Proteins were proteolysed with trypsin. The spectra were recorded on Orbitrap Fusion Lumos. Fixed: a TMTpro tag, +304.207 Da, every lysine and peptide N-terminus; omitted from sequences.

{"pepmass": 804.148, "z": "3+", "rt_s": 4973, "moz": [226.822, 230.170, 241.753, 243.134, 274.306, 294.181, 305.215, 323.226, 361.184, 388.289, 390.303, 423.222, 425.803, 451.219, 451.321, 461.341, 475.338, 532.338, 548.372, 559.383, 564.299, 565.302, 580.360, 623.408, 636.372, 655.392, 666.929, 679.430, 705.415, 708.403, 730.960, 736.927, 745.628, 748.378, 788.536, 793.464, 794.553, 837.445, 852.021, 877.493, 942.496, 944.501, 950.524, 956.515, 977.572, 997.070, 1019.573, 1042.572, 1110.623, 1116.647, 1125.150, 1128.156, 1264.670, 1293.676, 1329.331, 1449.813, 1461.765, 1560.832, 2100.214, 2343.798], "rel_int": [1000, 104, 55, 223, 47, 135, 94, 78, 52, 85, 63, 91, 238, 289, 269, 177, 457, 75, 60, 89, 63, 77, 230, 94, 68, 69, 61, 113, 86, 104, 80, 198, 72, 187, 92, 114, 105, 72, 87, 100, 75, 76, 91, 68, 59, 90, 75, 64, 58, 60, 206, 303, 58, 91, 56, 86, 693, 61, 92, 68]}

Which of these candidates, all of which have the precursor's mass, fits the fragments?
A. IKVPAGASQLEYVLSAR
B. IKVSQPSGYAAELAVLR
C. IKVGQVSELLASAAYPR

A, IKVPAGASQLEYVLSAR. Count the b and y ions that match: 14 for A, 5 for B and 5 for C.

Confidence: 99%
Fragment matches: 1461.765 y_14, 475.338 b_3^2+, 425.803 b_2^2+, 708.403 y_6, 305.215 tag ion, 623.408 b_7^2+, 950.524 y_8, 1293.676 y_12, 997.070 y_16^2+, 559.383 b_5^2+, 852.021 b_11^2+, 730.960 b_9^2+, 837.445 y_7, 390.303 a_1, 666.929 b_8^2+, 1560.832 y_15